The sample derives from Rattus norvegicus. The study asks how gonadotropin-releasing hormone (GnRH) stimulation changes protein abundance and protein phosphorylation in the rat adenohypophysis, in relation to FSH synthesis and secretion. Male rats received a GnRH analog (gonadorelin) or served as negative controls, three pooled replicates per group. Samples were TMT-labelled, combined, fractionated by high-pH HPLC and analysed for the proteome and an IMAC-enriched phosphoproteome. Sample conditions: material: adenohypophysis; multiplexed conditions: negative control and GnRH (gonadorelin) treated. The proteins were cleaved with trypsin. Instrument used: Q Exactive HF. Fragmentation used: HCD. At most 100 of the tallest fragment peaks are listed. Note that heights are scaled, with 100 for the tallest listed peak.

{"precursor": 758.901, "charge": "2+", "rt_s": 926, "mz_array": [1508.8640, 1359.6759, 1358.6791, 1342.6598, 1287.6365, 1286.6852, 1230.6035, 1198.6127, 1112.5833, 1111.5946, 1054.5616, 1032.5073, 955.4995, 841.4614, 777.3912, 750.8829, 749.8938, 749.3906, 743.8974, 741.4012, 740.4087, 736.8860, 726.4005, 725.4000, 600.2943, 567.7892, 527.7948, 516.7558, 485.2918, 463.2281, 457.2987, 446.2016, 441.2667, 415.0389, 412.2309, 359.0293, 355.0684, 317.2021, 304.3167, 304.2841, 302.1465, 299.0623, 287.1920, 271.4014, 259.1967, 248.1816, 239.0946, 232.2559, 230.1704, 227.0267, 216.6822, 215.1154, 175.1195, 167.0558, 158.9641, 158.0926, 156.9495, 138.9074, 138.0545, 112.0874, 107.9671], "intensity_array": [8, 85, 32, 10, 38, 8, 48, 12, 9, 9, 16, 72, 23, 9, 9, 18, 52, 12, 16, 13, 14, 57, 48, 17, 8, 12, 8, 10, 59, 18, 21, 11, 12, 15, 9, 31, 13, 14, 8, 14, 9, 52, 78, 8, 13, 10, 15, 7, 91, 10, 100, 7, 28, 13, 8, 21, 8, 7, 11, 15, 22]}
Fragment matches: imm R-17 at 112.0874, y1-17 at 158.0926, y1 at 175.1195, y2-17 at 215.1154, whole tag at 230.1704, a1 at 259.1967, b1 at 287.1920, y3-17 at 302.1465, y5-17 at 446.2016, a3 at 457.2987, y5 at 463.2281, b3 at 485.2918, y11^2+ at 516.7558, b6 at 740.4087, precursor-18^2+ at 749.8938, y8 at 777.3912, b7 at 841.4614, b8 at 955.4995, y11 at 1032.5073, b9 at 1054.5616, b10 at 1111.5946, b11 at 1198.6127, y13 at 1230.6035, b13 at 1342.6598
What it could be:
  (tmt)-GPTPSATNVGSSGR	0.99
Mods: a TMT 6/10/11-plex tag on the N-terminus
Theoretical neutral mass: 1515.7844 Da
Share of listed intensity explained: 46%
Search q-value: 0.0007
Source protein: Protein transport protein Sec61 subunit beta (Sec61b, F7F271)
Neutral mass: 1515.787 Da
Specificity: one end was not made by the enzyme
Stretches of unproven order: P2-T3, P4-A6, S12-G13